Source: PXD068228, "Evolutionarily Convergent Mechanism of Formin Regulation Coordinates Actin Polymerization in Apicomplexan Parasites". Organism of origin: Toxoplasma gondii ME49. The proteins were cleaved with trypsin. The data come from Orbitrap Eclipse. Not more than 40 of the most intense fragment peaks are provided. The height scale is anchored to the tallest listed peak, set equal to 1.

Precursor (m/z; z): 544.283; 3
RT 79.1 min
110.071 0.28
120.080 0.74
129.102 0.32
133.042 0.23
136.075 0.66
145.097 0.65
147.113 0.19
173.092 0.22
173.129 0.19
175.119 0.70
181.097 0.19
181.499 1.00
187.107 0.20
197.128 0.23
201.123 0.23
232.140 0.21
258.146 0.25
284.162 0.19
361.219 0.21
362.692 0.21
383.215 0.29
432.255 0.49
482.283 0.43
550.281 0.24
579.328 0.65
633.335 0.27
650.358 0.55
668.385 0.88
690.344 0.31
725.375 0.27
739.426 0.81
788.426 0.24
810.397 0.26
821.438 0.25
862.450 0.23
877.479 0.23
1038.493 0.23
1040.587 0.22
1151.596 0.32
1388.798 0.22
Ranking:
* VSVGHLDLC[Carbamidomethyl]AFASVR | firm
Elemental formula: C71H115N21O21S; Calculated mass: 1629.8297 Da; Matched intensity: 41%; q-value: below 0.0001; Precursor neutral mass: 1629.827 Da; Order taken from the database: V1-S2, V3-H5, D7-L8, S13-V14
Fragment ions:
110.071 0.28 [imm. H]
120.080 0.74 [imm. F]
129.102 0.32 [?]
133.042 0.23 [imm. C(cam)]
136.075 0.66 [?]
145.097 0.65 [?]
147.113 0.19 [?]
173.092 0.22 [?]
173.129 0.19 [?]
175.119 0.70 [y1]
181.097 0.19 [?]
181.499 1.00 [?]
187.107 0.20 [b2]
197.128 0.23 [?]
201.123 0.23 [?]
232.140 0.21 [?]
258.146 0.25 [internal ASV]
284.162 0.19 [?]
361.219 0.21 [y3]
362.692 0.21 [?]
383.215 0.29 [?]
432.255 0.49 [y4]
482.283 0.43 [?]
550.281 0.24 [?]
579.328 0.65 [y5]
633.335 0.27 [y6-NH3]
650.358 0.55 [y6]
668.385 0.88 [?]
690.344 0.31 [b7-H2O]
725.375 0.27 [?]
739.426 0.81 [?]
788.426 0.24 [?]
810.397 0.26 [y7]
821.438 0.25 [b8]
862.450 0.23 [?]
877.479 0.23 [?]
1038.493 0.23 [y9]
1040.587 0.22 [?]
1151.596 0.32 [y10]
1388.798 0.22 [?]